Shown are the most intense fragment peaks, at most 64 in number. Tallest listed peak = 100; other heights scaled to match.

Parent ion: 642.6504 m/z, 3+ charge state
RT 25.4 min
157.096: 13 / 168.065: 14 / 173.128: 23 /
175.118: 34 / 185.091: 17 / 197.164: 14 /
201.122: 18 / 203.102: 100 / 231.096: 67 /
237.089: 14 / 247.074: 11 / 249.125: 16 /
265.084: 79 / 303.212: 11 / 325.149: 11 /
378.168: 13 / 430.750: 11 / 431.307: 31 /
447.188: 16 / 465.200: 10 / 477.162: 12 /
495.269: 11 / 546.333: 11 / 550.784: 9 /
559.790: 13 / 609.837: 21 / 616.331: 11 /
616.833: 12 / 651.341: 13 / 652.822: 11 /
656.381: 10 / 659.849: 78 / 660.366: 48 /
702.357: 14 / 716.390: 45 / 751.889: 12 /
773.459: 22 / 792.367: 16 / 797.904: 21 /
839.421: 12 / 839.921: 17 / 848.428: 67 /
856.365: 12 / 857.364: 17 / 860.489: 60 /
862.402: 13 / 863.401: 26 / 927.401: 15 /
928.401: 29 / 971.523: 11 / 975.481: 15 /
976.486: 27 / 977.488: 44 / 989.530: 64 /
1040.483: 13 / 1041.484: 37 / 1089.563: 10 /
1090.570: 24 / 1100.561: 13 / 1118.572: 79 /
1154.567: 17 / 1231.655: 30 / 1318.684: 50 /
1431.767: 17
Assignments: a2 (203.102), internal TM[Dioxidation] (265.084), y9 (1118.572), y11^2 (659.849), b2 (231.096), y14^2 (848.428), y8 (989.530), y7 (860.489), y11 (1318.684), y12^2 (716.390), y1 (175.118), y3 (431.307), y10 (1231.655), internal IS-CO (173.128), y6 (773.459), y13^2 (797.904), internal IS (201.122), y12 (1431.767), y14-NH3^2 (839.921), internal TM[Dioxidation]-CO (237.089), y9^2 (559.790), internal TM[Dioxidation]I (378.168), y9-H2O (1100.561), b4-H2O (477.162), y10^2+i (616.833), y14-H2O^2 (839.421), y10^2 (616.331), y4 (546.333), internal TM[Dioxidation]-H2O (247.074), y2 (303.212), y8-H2O (971.523), y8^2 (495.269), y7^2 (430.750), internal TM[Dioxidation]IS (465.200), y9-H2O^2 (550.784)
Peptide candidates: {"TETM[Dioxidation]ISLEESINDKKR": "highly likely, 90%"}
PTMs: dioxidation on M4
Chemical formula: C78H136N22O32S
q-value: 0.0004
Order taken from the database: T1-E2, I11-N12

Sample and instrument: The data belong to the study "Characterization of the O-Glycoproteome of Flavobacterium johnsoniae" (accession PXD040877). Organism of origin: Flavobacterium johnsoniae UW101. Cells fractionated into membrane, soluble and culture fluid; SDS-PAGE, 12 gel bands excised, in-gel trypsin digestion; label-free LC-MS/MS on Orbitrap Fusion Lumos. Recorded for this sample: strain: UW101; material: soluble fraction; extract: SDS-PAGE gel bands, trypsin digest. Peptides were generated by digestion with trypsin. The spectra were recorded on Orbitrap Fusion Lumos.